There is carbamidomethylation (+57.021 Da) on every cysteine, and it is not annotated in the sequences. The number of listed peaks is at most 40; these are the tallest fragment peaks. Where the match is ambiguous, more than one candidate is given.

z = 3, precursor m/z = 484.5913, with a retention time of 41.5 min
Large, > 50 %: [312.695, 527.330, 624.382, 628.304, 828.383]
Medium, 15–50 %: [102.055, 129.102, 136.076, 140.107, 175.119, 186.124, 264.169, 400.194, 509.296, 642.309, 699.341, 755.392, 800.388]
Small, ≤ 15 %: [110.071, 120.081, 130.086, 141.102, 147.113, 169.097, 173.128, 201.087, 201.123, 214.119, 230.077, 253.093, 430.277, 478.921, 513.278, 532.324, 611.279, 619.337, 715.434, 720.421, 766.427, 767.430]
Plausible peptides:
* RNEIDAEPPAK[Propionyl]R (90%)
PTMs: propionylation on K11
Monoisotopic mass: 1450.7528 Da
Precursor mass error: -0.5 ppm
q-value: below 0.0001
Protein: Ribosome biogenesis protein BRX1 homolog (BRIX1, Q8TDN6)
Protein's organism: Homo sapiens
Precursor neutral mass: 1450.752 Da
Annotated peaks:
- E immonium, 102.055
- PA-CO internal, 141.102
- PA internal, 169.097
- y1, 175.119
- AE internal, 201.087
- y4++, 264.169
- y5++, 312.695
- b3, 400.194
- y3, 430.277
- b4, 513.278
- y4, 527.330
- b5-NH3, 611.279
- y5, 624.382
- b5, 628.304
- b6, 699.341
- a7, 800.388
- b7, 828.383

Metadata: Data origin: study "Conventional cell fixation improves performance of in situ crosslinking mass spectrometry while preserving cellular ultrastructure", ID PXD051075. The study covers Escherichia coli and Homo sapiens. Sample conditions: strain: A549; material: cells; treatment: 4% formaldehyde fixation; dose: 1 mM labeling reagent; time: 30 min labeling; medium: Ham's F-12K with 10% FBS. The proteins were cleaved with trypsin. Instrument: Orbitrap Eclipse (fragmentation by HCD).